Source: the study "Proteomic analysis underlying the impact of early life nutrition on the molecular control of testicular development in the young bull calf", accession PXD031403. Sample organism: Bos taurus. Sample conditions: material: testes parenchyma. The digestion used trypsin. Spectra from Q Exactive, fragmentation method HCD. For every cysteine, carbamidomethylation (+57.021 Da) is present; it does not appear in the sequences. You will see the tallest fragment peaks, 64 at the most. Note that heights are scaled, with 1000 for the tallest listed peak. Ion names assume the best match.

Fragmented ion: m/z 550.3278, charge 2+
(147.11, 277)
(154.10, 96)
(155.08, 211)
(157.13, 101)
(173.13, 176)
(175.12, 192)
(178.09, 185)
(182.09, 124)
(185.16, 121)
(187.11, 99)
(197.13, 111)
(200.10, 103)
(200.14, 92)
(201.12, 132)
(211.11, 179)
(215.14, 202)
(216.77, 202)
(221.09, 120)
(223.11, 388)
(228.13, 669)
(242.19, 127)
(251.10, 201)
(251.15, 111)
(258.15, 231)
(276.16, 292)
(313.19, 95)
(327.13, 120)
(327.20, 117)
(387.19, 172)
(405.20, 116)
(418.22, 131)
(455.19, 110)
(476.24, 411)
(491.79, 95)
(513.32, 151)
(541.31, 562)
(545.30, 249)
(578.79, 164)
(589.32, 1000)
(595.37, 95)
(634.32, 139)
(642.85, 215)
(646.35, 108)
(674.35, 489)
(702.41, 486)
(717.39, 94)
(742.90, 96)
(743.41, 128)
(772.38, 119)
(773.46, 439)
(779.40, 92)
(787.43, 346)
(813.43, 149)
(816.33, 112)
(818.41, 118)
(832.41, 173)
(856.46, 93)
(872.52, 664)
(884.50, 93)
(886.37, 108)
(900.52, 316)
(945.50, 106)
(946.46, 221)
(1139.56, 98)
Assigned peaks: y1 +K 147.11; y6 589.32; y7 +L 702.41; y8 +A 773.46; y9 +V 872.52; b2 +VQ 228.13; b3 +V 327.20; y5-NH3(2+) 258.15; y10-H2O(2+) 491.79; b2-NH3 211.11; a2 200.14
Assignment: VQVALGNIASK (high, 99%)
Modifications: none; Chemical formula: C48H86N14O15; Theoretical neutral mass: 1098.6397 Da; Precursor error: +1.2 ppm; Bonds covered: 5 of 10; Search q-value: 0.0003; Taxon: Bos taurus; Neutral mass: 1098.641 Da; Residues whose order the peaks leave open: V1-Q2, G6-S10